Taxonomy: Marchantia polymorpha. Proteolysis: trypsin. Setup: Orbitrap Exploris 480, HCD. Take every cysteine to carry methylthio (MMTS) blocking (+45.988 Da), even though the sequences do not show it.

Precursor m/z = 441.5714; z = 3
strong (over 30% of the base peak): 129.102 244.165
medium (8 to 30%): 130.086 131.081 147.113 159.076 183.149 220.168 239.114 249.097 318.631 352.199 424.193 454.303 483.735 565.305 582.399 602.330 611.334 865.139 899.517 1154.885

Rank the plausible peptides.
  TGQHTSEKPLPK (0.99)

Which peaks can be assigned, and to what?
129.102  y1-H2O
130.086  y1-NH3
131.081  a2
147.113  y1
159.076  b2
239.114  HT internal
244.165  y2
424.193  b4
454.303  y4
483.735  b9++
582.399  y5
602.330  y11-H2O++
611.334  y11++
899.517  y8